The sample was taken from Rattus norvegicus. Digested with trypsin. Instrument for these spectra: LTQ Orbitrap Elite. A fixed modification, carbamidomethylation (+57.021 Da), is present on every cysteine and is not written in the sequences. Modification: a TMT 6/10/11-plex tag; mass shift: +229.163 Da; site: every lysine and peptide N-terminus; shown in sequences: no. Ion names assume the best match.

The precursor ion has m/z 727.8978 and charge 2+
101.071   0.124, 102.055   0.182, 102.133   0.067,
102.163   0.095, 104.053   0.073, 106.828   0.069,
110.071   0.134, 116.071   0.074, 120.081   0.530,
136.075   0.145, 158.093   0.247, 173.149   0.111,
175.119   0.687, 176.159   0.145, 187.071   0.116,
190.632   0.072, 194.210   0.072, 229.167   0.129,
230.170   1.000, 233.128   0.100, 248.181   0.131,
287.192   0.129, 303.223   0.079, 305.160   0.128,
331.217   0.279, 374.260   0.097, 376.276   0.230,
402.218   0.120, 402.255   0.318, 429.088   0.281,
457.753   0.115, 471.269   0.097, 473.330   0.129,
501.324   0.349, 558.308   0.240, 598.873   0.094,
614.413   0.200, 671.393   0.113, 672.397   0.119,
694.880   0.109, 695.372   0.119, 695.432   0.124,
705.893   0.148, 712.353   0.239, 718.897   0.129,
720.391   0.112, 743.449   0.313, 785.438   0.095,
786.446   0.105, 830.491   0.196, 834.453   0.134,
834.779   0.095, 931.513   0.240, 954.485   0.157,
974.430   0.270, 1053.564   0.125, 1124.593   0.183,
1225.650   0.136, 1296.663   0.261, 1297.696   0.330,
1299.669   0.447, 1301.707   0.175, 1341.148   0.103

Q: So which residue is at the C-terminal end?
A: R (arginine).

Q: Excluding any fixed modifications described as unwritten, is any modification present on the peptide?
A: No modification to report.

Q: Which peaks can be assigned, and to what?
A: 175.119 [y(1) +R], 712.353 [y(6)], 954.485 [y(8) +LE], 1124.593 [y(10) +AV], 331.217 [b(1) +T], 402.255 [b(2) +A], 501.324 [b(3) +V], 614.413 [b(4) +L], 743.449 [b(5) +E], 830.491 [b(6) +S], 158.093 [y(1)-NH3], 305.160 [y(2)-NH3], 303.223 [a(1)], 374.260 [a(2)], 473.330 [a(3)], 718.897 [prec-H2O++], 102.055 [immonium E], 104.053 [immonium M], 120.081 [immonium F], 230.170 [whole tag]

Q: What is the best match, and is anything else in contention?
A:
- TAVLESMTAFR (99%)

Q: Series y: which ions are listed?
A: y1, y6, y8 and y10.

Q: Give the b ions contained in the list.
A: b1, b2, b3, b4, b5 and b6.

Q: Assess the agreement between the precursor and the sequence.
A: The deviation from the calculated m/z of 727.8974 is +0.6 ppm.

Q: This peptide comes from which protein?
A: Delta-aminolevulinic acid dehydratase (Alad, P06214), residues 298 to 308.